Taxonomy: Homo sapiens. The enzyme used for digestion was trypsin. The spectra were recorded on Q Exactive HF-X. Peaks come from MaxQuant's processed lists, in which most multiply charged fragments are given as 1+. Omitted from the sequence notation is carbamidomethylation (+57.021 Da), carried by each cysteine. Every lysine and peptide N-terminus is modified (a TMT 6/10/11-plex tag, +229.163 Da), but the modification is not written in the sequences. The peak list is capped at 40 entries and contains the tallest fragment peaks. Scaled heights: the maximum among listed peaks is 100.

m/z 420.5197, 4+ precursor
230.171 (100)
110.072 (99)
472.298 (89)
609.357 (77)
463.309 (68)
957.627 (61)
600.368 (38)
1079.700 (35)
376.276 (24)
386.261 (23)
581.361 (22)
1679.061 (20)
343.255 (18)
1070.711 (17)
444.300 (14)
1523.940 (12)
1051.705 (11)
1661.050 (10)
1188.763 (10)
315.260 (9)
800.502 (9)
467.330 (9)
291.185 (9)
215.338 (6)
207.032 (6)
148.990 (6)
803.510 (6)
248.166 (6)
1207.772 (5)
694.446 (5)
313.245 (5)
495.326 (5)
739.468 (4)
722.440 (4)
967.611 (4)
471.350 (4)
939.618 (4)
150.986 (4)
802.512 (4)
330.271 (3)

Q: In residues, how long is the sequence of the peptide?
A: Its length is 8 residues.

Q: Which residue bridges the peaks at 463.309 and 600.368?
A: The match is histidine (H): gap 137.059, residue mass 137.059.

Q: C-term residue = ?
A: Lysine, K.

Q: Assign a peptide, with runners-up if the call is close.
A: IEHIKHSK
ID confidence: very high

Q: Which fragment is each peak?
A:
376.276	y1
463.309	y2
600.368	y3
957.627	y4
1070.711	y5
1207.772	y6
343.255	b1
472.298	b2
609.357	b3
722.440	b4
1079.700	b5
939.618	y4-H2O
315.260	a1
444.300	a2
581.361	a3
694.446	a4
1051.705	a5
1679.061	precursor
467.330	int. KH-CO
471.350	int. IK
495.326	int. KH
110.072	H immonium
230.171	whole tag

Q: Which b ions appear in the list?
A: b1, b2, b3, b4 and b5.

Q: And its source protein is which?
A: Large ribosomal subunit protein eL21 (RPL21, P46778), residues 93 to 100.

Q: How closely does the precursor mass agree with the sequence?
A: The m/z should be 420.5197 in theory, so the error is -0.1 ppm.